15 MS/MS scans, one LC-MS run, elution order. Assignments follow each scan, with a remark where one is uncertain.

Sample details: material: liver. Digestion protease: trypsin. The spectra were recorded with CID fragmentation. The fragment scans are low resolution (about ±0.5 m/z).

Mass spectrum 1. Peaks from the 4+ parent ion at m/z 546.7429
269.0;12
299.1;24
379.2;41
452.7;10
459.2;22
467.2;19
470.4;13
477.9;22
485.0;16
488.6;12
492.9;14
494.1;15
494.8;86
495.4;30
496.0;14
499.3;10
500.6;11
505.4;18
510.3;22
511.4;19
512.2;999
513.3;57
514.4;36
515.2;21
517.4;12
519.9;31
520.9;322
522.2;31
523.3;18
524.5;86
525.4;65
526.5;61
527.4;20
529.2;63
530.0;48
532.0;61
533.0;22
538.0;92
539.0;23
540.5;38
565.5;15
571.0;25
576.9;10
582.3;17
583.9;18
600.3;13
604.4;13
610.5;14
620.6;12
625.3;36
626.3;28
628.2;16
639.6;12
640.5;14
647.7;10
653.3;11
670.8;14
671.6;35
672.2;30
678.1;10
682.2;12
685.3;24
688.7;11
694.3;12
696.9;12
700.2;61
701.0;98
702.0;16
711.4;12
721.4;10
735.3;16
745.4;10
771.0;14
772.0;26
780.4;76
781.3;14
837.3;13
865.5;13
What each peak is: 512.2 = b5 | 520.9 = y12+++ | 538.0 = b14-H2O+++ or y4-NH3 | 780.4 = y12++ | 513.3 = b5 13C | 625.3 = b6
ID: MHSVGIC(+57.02)GSDVHYWEH(+57.02)GR - weak or MHSVGIC(+57.02)GSDVHYWE(+57.02)HGR - very weak or MHSVGIC(+57.02)GSDVH(+57.02)YWEHGR - very weak
These differ only in where the modification sits.

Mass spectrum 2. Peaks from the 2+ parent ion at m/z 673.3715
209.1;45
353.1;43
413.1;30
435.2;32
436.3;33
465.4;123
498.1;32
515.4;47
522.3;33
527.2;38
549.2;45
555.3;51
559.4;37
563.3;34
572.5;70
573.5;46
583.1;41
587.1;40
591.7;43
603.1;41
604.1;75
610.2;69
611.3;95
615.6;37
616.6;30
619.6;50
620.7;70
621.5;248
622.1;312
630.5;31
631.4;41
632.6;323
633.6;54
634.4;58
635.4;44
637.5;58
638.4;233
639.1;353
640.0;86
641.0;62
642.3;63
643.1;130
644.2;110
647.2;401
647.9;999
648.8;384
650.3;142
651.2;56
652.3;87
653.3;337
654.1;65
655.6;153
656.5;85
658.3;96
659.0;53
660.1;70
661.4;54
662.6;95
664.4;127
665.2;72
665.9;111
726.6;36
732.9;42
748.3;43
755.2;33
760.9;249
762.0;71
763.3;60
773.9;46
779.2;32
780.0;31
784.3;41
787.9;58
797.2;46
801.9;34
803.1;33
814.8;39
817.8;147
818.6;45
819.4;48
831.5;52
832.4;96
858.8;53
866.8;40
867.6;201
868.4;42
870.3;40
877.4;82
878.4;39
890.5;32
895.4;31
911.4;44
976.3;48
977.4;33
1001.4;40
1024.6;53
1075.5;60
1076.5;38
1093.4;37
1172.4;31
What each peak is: 650.3 = y6 | 664.4 = precursor-H2O++ | 877.4 = y8 | 1075.5 = y10 | 651.2 = y6 13C | 555.3 = a5 | 353.1 = b3-NH3 | 878.4 = y8 13C | 1076.5 = y10 13C | 563.3 = y5
ID: (+57.02)-GRVVNISSMLGR - very weak

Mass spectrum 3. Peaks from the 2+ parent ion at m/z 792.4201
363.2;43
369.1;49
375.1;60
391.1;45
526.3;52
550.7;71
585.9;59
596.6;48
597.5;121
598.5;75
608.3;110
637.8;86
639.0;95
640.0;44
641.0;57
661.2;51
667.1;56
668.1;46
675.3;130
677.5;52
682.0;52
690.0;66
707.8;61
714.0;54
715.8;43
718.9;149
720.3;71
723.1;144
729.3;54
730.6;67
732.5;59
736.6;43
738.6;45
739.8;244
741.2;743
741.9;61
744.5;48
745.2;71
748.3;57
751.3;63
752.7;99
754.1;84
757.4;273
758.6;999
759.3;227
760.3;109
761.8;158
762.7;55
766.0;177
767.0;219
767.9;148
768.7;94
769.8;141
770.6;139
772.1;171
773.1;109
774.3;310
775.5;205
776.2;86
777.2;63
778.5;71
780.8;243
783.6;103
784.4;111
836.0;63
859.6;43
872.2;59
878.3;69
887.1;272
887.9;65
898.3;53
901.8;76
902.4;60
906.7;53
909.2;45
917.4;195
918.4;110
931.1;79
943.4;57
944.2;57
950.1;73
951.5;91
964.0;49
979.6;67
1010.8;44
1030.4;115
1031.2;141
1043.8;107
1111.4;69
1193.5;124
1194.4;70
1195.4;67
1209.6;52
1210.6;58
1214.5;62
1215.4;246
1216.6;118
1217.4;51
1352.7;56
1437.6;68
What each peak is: 917.4 = y7 | 718.9 = y12++ | 675.3 = y11++ | 1193.5 = y9 | 597.5 = y9++ | 1030.4 = y8 | 918.4 = y7 13C | 783.6 = precursor-H2O++ | 778.5 = b7-H2O | 1194.4 = y9 13C | 1437.6 = b12 | 375.1 = y3 | 1209.6 = b10 | 526.3 = a5 | 391.1 = b4 | 363.2 = a4
ID: FSGVYLEKE(+57.02)VVEK - very weak or FSGVYLEK(+57.02)EVVEK - very weak or FSGVYLE(+57.02)KEVVEK - very weak
These differ only in where the modification sits.

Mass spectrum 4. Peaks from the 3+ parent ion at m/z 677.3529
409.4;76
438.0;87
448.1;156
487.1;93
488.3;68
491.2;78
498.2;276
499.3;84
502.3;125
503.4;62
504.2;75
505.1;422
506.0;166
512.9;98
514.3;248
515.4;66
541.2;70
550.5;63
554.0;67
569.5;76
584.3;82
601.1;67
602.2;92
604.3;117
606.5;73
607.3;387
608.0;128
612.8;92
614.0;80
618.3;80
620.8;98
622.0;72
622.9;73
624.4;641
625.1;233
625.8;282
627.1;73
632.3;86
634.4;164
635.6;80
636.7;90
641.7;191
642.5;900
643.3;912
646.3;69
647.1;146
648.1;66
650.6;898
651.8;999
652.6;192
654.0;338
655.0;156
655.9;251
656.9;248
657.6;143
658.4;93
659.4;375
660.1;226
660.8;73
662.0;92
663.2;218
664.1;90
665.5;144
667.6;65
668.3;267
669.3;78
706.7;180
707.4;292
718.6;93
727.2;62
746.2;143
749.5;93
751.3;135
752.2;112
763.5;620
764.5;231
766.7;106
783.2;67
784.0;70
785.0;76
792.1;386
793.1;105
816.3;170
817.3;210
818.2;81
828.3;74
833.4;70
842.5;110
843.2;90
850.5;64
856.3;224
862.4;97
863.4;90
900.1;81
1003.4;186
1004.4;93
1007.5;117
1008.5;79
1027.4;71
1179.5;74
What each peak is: 643.3 = b12++ | 763.5 = b15++ | 505.1 = y5 | 607.3 = y13++ or b11++ | 792.1 = b16++ | 654.0 = b6 | 514.3 = y11++ | 856.3 = b8-H2O | 817.3 = y9 or b7 | 1003.4 = b9 | 706.7 = b14++ | 506.0 = y5 13C | 655.0 = b6 13C | 448.1 = y4 | 746.2 = y8 | 502.3 = b9++ | 842.5 = b17++ | 487.1 = y5-H2O | 1004.4 = b9 13C | 900.1 = b18++ or y19-H2O++ | 618.3 = y6 | 1027.4 = y11
ID: (+57.02)-RAGNVVYGEPIAAGLGTDGR - weak or RAGNVVYGE(+57.02)PIAAGLGTDGR - very weak
These differ only in where the modification sits.

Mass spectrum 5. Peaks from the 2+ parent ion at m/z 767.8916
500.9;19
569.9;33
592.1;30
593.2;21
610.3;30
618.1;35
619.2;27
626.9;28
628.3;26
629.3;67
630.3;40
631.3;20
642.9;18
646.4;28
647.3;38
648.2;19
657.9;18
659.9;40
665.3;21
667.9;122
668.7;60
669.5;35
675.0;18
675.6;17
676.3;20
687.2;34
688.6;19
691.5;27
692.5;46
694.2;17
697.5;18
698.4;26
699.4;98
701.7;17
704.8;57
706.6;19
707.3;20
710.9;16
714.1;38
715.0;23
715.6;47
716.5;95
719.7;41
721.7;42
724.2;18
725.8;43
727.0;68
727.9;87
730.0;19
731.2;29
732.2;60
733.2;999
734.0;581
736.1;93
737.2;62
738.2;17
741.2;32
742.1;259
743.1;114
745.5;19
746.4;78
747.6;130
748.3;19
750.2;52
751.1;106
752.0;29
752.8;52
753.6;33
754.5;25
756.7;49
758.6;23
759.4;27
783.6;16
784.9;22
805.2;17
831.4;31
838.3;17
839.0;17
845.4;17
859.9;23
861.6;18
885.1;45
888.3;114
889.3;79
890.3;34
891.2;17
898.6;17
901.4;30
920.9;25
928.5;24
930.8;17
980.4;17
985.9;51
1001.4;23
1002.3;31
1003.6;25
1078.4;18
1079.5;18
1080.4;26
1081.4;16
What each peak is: no assignments
ID: unassigned

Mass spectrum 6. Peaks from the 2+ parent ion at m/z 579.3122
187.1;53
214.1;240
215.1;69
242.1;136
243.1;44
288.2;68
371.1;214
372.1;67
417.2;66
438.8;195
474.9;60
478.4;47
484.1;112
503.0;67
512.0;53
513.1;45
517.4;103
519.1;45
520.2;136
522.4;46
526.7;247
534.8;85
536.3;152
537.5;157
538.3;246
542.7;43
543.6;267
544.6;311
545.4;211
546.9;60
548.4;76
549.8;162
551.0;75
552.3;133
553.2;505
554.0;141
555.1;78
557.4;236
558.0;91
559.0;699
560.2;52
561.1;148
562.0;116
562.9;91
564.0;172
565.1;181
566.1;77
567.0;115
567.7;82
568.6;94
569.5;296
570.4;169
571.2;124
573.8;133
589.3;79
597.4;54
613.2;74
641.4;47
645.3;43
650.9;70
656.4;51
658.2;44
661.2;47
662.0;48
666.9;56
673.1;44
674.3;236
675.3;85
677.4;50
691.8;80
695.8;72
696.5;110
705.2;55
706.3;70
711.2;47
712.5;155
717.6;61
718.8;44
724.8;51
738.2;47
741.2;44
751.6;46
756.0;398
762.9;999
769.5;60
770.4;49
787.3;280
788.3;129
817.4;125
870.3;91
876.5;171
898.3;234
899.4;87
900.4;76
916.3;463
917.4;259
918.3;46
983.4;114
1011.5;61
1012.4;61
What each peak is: 916.3 = y7 | 787.3 = y6 | 917.4 = y7 13C | 214.1 = a2 | 674.3 = y5 | 371.1 = b3 | 242.1 = b2 | 788.3 = y6 13C | 983.4 = b8 | 484.1 = b4 | 870.3 = b7 | 675.3 = y5 13C | 613.2 = b5 | 288.2 = y2 | 372.1 = b3 13C | 417.2 = y3 | 1011.5 = y8-H2O | 769.5 = y6-H2O | 741.2 = b6
ID: (+57.02)-ALELEQELR - moderate

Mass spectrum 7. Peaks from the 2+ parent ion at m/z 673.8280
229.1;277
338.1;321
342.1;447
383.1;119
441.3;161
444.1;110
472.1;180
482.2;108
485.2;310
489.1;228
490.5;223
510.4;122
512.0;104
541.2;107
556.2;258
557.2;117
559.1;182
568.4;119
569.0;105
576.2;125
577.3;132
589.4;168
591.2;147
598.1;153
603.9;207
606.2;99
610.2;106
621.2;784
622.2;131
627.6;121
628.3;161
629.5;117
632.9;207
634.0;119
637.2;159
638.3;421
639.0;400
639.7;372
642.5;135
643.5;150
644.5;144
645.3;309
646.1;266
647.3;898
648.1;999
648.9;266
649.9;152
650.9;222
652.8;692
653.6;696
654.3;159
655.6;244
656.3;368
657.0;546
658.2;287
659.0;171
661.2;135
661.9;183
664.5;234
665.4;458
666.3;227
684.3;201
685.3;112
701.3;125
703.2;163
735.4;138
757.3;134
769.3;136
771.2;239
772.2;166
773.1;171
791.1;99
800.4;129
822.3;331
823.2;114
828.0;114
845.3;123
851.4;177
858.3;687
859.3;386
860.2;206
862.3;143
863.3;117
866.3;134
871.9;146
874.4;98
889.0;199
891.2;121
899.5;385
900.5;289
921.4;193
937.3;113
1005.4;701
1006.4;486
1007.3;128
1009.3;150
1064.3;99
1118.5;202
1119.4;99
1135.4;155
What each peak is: 1005.4 = y8 | 858.3 = y7 | 1006.4 = y8 13C | 342.1 = b3 | 859.3 = y7 13C | 338.1 = y2 | 485.2 = y3 | 229.1 = b2 | 556.2 = y4 | 771.2 = y6 | 489.1 = b4 | 1118.5 = y9 | 684.3 = y5 | 472.1 = b4-NH3 | 1009.3 = b9 | 862.3 = b8 | 576.2 = b5 | 845.3 = b8-NH3 | 557.2 = y4 13C | 685.3 = y5 13C | 1119.4 = y9 13C
ID: (+57.02)-GNLFSSQAFYR - moderate

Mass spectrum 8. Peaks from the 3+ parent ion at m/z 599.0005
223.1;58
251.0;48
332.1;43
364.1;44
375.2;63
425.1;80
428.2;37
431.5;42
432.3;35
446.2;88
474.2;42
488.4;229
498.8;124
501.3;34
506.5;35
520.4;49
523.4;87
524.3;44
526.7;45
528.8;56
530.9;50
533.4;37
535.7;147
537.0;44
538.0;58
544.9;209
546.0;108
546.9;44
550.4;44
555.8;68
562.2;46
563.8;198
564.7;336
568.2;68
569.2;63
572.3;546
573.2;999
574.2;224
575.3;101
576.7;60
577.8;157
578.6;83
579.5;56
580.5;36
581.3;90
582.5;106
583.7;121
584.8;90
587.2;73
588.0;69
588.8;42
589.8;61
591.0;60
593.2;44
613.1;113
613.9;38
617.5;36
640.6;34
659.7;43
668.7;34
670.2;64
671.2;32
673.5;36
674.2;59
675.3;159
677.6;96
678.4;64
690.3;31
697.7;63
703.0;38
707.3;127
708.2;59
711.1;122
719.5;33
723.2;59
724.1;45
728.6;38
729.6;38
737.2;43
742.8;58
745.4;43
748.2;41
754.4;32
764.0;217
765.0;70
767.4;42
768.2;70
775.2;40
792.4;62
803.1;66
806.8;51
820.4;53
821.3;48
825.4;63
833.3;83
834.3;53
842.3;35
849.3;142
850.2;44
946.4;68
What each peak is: 488.4 = b8++ | 544.9 = b9++ | 675.3 = b11++ | 707.3 = y6 | 711.1 = b12++ | 446.2 = y4 | 375.2 = y3 | 708.2 = y6 13C
ID: KH(+57.02)PEVDVLINFASLR - very weak or (+57.02)-KHPEVDVLINFASLR - very weak or KHPEVD(+57.02)VLINFASLR - very weak or KHPE(+57.02)VDVLINFASLR - very weak
These differ only in where the modification sits.

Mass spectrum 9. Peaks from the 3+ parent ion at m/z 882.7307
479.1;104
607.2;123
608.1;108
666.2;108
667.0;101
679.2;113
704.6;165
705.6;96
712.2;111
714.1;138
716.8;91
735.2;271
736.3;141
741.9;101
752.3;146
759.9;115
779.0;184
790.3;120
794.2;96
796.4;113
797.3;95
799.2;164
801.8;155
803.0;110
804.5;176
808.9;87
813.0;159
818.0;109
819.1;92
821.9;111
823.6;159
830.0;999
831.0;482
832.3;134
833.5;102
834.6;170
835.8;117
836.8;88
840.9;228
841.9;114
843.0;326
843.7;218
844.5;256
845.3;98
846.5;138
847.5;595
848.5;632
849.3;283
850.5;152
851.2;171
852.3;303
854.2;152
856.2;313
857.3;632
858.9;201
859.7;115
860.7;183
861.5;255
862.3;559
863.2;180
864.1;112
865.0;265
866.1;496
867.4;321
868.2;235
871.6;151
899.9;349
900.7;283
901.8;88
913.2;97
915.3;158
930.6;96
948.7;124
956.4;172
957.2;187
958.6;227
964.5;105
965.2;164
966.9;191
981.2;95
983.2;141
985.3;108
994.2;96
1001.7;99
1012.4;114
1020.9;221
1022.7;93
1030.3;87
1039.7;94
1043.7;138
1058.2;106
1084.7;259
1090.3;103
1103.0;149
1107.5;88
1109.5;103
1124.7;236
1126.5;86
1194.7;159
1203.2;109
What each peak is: 848.5 = y7 | 862.3 = b8 | 899.9 = b16++ | 843.0 = b15++ | 849.3 = y7 13C | 735.2 = y6 | 779.0 = b14++ | 863.2 = b8 13C | 956.4 = b17++ | 736.3 = y6 13C | 607.2 = y5 | 479.1 = y4 | 1090.3 = y9
ID: (+57.02)-NASNPLAHYDDTAEEILQQC(+57.02)DGK - very weak or NASNPLAH(+57.02)YDDTAEEILQQC(+57.02)DGK - very weak
These differ only in where the modification sits.

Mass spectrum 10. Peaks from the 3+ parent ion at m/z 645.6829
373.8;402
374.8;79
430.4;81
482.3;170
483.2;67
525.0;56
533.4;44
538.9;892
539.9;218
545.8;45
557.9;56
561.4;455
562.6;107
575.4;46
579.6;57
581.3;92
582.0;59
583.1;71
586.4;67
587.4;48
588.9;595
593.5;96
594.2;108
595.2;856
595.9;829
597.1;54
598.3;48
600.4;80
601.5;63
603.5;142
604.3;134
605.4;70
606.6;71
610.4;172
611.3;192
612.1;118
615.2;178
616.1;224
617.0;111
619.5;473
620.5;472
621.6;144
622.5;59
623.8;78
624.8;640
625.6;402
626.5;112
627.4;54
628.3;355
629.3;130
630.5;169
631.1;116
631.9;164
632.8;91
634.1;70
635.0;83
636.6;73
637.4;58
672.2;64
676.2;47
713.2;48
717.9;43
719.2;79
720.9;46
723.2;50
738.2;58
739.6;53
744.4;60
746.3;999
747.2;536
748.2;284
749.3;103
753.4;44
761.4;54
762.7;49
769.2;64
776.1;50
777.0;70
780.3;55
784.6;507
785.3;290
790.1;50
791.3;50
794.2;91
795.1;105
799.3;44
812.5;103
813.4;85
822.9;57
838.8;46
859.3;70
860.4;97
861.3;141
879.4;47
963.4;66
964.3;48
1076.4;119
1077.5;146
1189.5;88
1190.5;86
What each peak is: 746.3 = y8 | 538.9 = b10++ | 595.2 = b11++ | 747.2 = y8 13C | 373.8 = y8++ | 482.3 = b9++ | 861.3 = y17++ | 1076.4 = b10 | 1189.5 = b11 | 430.4 = y9++ | 859.3 = y9 | 963.4 = b9 | 964.3 = b9 13C
ID: (+57.02)-VGEGEHAILLLPGMLGSGK - very weak

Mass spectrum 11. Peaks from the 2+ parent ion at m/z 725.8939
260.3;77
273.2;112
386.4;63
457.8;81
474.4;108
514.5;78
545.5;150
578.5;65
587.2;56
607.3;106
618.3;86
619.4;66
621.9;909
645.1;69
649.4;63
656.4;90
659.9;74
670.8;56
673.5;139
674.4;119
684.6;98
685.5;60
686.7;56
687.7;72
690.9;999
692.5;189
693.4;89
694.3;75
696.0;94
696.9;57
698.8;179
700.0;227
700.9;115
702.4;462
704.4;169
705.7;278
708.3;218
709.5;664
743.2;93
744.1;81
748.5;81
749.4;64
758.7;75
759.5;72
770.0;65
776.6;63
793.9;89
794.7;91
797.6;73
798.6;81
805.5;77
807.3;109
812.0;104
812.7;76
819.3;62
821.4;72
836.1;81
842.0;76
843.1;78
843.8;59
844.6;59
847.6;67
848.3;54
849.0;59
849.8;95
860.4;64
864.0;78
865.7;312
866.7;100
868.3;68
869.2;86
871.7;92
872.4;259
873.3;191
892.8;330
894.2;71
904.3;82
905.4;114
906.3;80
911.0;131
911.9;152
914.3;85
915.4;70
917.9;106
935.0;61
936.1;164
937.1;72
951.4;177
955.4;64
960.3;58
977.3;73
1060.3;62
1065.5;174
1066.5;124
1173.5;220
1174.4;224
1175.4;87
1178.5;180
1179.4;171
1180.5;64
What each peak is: 1174.4 = b10-NH3 | 1173.5 = b10-H2O | 708.3 = y6 | 1178.5 = y10 | 1065.5 = y9 | 1066.5 = y9 13C | 474.4 = y4 | 743.2 = b6 | 1175.4 = b10-NH3 13C | 260.3 = y2 | 977.3 = b8 | 821.4 = y7 | 1060.3 = b9-H2O | 960.3 = b8-NH3
ID: (+57.02)-SQIDELYATIKI - moderate

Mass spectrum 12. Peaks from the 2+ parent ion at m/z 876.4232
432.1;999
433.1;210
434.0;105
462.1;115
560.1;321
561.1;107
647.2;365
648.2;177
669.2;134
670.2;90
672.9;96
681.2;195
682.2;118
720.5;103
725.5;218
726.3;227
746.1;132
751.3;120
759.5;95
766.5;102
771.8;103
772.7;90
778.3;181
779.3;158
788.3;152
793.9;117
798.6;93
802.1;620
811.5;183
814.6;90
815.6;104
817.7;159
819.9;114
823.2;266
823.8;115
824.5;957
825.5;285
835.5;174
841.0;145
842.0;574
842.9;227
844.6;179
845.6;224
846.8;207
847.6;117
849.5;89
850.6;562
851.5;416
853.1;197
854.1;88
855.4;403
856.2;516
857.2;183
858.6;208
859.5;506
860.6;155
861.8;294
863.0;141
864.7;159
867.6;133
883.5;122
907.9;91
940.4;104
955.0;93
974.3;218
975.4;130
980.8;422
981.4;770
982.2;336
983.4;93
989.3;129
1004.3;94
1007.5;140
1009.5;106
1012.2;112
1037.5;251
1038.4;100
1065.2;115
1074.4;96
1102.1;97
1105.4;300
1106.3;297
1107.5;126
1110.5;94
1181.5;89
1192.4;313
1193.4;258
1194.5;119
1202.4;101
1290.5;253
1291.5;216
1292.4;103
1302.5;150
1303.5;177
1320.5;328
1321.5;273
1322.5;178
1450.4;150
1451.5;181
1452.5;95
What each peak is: no assignments
ID: unidentified

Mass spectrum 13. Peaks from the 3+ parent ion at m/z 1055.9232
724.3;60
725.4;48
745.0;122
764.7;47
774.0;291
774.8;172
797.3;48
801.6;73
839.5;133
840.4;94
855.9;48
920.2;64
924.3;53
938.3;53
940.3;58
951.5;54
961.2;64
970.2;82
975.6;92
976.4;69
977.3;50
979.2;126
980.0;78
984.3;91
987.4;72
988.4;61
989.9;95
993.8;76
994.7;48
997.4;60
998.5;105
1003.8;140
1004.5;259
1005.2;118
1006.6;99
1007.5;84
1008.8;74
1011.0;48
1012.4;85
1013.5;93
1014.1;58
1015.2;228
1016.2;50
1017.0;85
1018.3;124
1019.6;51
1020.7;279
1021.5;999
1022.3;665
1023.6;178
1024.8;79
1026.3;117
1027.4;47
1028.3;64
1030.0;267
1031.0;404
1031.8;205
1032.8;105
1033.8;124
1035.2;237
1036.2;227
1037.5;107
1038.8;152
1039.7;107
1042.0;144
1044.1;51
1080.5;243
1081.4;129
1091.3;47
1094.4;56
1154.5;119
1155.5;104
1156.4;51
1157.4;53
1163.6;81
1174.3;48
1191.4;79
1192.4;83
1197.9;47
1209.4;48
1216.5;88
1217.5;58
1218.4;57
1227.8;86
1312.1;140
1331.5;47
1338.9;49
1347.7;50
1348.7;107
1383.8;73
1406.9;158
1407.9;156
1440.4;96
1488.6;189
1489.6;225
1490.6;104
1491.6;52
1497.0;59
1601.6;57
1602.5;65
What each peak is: 1038.8 = b19++ | 1042.0 = y19++ | 839.5 = b15++ | 745.0 = y13++ | 1154.5 = b10 | 1155.5 = b10 13C | 1006.6 = y18++
ID: (+57.02)-LRVQELSLSAPLTVLPTVTC(+57.02)EDTIAILR - very weak

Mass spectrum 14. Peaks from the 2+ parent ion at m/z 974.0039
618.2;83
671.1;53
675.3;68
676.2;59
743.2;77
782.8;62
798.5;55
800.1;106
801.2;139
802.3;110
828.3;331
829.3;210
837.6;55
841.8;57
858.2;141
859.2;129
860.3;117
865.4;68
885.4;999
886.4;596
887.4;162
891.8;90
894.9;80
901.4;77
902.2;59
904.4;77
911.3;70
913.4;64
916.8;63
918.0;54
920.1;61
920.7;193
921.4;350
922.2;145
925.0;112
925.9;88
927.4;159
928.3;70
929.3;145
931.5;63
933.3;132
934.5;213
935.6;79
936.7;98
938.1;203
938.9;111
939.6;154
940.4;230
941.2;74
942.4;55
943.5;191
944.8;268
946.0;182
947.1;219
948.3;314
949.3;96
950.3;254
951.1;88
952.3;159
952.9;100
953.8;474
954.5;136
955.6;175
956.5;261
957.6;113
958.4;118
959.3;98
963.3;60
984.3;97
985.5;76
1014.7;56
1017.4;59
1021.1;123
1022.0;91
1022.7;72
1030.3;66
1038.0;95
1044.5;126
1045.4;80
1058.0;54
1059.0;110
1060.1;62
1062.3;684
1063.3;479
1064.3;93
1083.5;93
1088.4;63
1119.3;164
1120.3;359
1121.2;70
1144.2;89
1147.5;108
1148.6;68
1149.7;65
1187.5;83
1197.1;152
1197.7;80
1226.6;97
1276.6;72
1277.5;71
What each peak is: no assignments
ID: no peptide assigned

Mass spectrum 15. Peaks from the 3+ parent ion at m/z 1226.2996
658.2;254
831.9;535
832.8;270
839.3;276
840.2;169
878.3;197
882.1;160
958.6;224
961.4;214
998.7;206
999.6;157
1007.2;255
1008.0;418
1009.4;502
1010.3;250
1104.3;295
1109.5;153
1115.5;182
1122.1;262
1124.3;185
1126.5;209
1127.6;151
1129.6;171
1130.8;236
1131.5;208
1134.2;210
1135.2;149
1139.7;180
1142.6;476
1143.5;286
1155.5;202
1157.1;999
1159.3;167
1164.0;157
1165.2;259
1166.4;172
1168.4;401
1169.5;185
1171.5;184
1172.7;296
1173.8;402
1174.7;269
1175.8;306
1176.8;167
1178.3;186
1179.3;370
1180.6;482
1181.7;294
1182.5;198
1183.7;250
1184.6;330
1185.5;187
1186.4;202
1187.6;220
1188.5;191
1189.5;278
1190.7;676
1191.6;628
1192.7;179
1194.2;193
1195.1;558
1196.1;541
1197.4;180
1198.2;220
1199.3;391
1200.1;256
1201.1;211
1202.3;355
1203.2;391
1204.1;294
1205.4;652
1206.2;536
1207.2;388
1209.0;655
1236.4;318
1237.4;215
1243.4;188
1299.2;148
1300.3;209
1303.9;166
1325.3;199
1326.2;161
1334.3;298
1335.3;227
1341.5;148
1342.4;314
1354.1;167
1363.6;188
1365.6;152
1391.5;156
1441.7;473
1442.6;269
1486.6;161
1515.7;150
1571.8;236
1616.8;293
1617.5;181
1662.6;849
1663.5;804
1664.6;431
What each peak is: 1662.6 = y16 | 1663.5 = y16 13C | 831.9 = y16++ | 1009.4 = y9 | 1008.0 = b19++ | 1168.4 = y23++ | 1179.3 = y11 | 1236.4 = y12 | 1334.3 = b26++ | 1616.8 = b15 | 839.3 = y7 | 1010.3 = y9 13C | 1237.4 = y12 13C | 1139.7 = y22++ | 1164.0 = b22++ | 1341.5 = b12
ID: VEDDTLQGLKELGAFGLQVPSELGGLGLSNTQYAR via the M+1 peak - moderate